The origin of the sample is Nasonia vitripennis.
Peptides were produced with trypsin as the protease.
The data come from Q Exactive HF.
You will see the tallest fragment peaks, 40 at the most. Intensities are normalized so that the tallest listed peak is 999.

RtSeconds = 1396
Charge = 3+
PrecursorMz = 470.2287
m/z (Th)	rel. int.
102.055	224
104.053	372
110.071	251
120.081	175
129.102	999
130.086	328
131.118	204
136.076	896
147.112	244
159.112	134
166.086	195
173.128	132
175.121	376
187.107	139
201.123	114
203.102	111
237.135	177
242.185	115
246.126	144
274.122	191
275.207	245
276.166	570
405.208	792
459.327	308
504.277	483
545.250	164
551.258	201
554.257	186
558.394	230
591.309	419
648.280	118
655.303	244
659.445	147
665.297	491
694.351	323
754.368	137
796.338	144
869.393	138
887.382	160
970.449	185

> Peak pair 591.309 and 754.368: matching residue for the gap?
Gap: 163.059 | Match: tyrosine (Y) | Residue mass: 163.063

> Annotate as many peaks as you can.
102.055 (imm E), 110.071 (imm H), 136.076 (imm Y), 159.112 (internal SV-CO), 173.128 (internal TV-CO), 175.121 (y1), 187.107 (internal SV), 201.123 (internal TV), 203.102 (b2), 237.135 (internal VH), 276.166 (y2), 405.208 (y3), 504.277 (y4), 545.250 (y9-H2O^2+), 554.257 (y9^2+), 591.309 (y5), 655.303 (b6), 754.368 (y6), 869.393 (y7), 887.382 (b8-H2O), 970.449 (y8)

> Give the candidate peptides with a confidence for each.
TTVHTDYSVETR
Estimated probability: 99%

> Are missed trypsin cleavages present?
No missed cleavages.

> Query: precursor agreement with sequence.
m/z calculated: 470.2283. Resulting error: +0.9 ppm.

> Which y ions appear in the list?
y1, y2, y3, y4, y5, y6, y7, y8 and y9.

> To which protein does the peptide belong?
Twinfilin (100123226, A0A7M7GCZ9), residues 161 to 172.